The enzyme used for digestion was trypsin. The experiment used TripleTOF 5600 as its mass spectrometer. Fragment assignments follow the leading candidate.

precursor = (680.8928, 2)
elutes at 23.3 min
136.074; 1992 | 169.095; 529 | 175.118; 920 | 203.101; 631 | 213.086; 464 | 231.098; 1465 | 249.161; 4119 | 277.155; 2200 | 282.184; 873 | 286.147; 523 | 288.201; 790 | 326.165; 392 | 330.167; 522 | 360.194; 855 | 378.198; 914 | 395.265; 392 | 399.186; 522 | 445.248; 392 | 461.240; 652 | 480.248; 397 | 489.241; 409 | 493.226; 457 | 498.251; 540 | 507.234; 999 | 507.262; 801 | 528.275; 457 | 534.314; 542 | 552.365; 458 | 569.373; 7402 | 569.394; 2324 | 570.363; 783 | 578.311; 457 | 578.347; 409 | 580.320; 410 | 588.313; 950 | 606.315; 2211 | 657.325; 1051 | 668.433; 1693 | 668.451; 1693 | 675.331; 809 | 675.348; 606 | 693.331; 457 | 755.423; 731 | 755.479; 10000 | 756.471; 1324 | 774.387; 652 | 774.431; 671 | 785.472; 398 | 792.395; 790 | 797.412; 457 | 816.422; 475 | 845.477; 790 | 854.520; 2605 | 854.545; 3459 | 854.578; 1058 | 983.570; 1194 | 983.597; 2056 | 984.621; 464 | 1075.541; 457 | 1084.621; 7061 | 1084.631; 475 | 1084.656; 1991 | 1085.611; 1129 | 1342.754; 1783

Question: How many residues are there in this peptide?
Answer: Number of residues: 12.

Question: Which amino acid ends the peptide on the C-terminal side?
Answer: That is arginine (R).

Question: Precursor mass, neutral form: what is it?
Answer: 1359.771 Da = 2 × (m/z − 1.00728).

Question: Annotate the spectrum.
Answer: y1 at 175.118; y2 at 288.201; y5 at 569.373; y6 at 668.451; y7 at 755.479; y8 at 854.545; y9 at 983.597; y10 at 1084.631; b2 at 277.155; b3 at 378.198; b4 at 507.234; b5 at 606.315; b6 at 693.331; b7 at 792.395; y5-NH3 at 552.365; y10-NH3++ at 534.314; b3-H2O at 360.194; b4-H2O at 489.241; b5-H2O at 588.313; b6-H2O at 675.331; b7-H2O at 774.387; a2 at 249.161; a5 at 578.311; internal PA at 169.095; internal TE-CO at 203.101; internal TE-H2O at 213.086; internal TE at 231.098; internal PAL at 282.184; internal TEV at 330.167; internal PALL at 395.265; Imm-Y at 136.074; y7 isotope at 756.471

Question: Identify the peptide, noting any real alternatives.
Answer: YLTEVSVPALLR, 99%

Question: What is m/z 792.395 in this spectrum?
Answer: The peak at m/z 792.395 is the ion b7, which here means the first 7 residues (YLTEVSV), charge 1+.